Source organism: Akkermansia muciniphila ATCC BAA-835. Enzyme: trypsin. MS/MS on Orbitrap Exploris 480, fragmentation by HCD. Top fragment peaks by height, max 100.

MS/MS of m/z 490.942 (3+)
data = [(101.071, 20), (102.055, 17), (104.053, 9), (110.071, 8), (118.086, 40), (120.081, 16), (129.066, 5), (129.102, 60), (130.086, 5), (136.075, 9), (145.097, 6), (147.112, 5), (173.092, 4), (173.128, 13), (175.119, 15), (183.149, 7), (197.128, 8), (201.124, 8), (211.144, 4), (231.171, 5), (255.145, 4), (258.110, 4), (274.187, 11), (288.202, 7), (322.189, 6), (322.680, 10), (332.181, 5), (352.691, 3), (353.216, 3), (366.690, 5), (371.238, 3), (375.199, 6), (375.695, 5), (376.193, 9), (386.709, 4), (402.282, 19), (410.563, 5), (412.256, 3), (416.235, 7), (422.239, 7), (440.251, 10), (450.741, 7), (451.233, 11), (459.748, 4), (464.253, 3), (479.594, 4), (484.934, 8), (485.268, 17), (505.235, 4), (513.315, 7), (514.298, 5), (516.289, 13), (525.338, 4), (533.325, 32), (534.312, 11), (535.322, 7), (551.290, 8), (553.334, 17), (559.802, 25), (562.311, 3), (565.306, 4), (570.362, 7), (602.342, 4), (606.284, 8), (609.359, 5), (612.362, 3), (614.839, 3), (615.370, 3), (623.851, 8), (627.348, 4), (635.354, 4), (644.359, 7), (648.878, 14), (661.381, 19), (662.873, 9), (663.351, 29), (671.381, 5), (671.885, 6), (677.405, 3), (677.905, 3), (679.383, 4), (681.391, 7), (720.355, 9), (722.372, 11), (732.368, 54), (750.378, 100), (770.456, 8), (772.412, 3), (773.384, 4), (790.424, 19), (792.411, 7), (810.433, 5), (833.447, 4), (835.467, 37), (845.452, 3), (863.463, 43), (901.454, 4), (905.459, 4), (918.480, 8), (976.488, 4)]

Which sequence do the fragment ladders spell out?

Neutral precursor mass: 1469.804 Da, from m/z 490.942 at charge 3+.

y ions: C-terminus first, starting mass water plus a proton (19.018):
y1 175.119: +156.101 = R
y2 274.187: +99.068 = V
y3 402.282: +128.095 = K
y4 533.325: +131.043 = M
y5 661.381: +128.056 = Q
y6 790.424: +129.043 = E
y7 918.480: +128.056 = Q
Gap from the last y ion to MH+: 552.33 = unidentified residues

Take a proton (1.007) as the start and read the b series from the N-terminus:
b(n) 353.216: +352.209 = unidentified residues
b(n) 440.251: +87.035 = S
b(n) 553.334: +113.083 = L/I
b(n) 681.391: +128.057 = Q
b(n) 810.433: +129.042 = E

Sequence with mass gaps: [gap 352.209]SLQEQMKVR. Mass does not tell L from I, so L stands for either.

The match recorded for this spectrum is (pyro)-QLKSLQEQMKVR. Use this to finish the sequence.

(pyro)-QLK weighs 352.211, for the gap of 352.209.
Whole peptide: calculated 1469.802 Da, measured 1469.804.

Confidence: near certain
Fragment assignments: 533.325 is y4, 559.802 is y9^2, 101.071 is immonium Q, 402.282 is y3, 790.424 is y6, 661.381 is y5, 102.055 is immonium E, 485.268 is precursor-NH3^3, 553.334 is b5, 175.119 is y1, 516.289 is y8^2, 451.233 is y7-NH3^2, 274.187 is y2, 440.251 is b4, 322.680 is y5-NH3^2, 104.053 is immonium M, 197.128 is a2, 484.934 is precursor-H2O^3, 551.290 is y9-NH3^2, 623.851 is y10^2, 918.480 is y7, 644.359 is y5-NH3, 422.239 is b4-H2O, 416.235 is y10^3, 450.741 is y7-H2O^2, 681.391 is b6, 535.322 is b5-H2O, 671.885 is y11-NH3^2, 810.433 is b7, 671.381 is y11-H2O^2, 386.709 is y6-H2O^2, 901.454 is y7-NH3, 459.748 is y7^2, 525.338 is a5, 772.412 is y6-H2O, 412.256 is a4, 353.216 is b3, 614.839 is y10-H2O^2